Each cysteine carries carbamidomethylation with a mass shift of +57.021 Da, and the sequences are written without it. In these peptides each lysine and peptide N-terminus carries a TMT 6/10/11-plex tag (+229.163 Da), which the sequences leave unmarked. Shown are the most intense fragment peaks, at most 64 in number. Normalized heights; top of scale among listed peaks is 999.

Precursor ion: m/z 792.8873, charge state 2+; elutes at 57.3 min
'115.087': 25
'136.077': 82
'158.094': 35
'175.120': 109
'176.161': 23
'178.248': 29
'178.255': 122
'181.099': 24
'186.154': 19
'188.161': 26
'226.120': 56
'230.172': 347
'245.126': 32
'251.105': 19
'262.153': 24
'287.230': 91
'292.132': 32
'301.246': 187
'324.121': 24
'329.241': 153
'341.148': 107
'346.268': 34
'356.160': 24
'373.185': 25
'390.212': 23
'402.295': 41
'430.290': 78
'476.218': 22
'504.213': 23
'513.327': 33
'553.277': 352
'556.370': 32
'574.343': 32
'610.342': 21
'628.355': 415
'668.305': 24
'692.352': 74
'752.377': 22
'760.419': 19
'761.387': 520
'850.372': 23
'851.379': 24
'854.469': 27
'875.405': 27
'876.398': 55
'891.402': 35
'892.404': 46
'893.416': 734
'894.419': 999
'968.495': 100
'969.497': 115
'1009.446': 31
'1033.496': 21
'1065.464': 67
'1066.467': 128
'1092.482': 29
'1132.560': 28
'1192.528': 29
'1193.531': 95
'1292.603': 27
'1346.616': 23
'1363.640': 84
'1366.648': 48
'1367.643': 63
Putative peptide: VTM[Oxidation]DPQDYQSR - very strong, 99%
Calculated mass: 1583.7453 Da | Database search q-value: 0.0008 | From protein: Trimethylamine-N-oxide reductase (Cytochrome c) (Dhaf_4918, B8G0H6) | Precursor neutral mass: 1583.760 Da | Residues the ladder does not order: M3-D4, P5-Q6
Fragment annotation:
  175.120 y1
  262.153 y2
  390.212 y3
  553.277 y4
  668.305 y5
  893.416 y7
  329.241 b1
  430.290 b2
  692.352 b4
  158.094 y1-NH3
  245.126 y2-NH3
  373.185 y3-NH3
  875.405 y7-H2O
  876.398 y7-NH3
  1192.528 y10-CH4SO
  513.327 b3-CH4SO
  628.355 b4-CH4SO
  968.495 b7-CH4SO
  301.246 a1
  402.295 a2
  341.148 internal DPQ
  504.213 internal PQDY
  136.077 Imm-Y
  230.172 whole tag
  969.497 b7-CH4SO isotope

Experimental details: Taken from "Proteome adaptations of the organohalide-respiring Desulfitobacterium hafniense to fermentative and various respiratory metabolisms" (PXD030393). Organism(s): Desulfitobacterium hafniense DCB-2. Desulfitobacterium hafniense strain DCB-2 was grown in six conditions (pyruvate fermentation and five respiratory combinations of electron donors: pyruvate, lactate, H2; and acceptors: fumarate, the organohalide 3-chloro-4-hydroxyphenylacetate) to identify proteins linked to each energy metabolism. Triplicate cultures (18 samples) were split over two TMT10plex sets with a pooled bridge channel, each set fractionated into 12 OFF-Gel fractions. Sample conditions: strain: DCB-2; material: cells; extract: OFF-Gel peptide fraction; fraction: 01. Proteins were proteolysed with trypsin. Mass spectrometer: Orbitrap Fusion Lumos. Fragmentation method: HCD.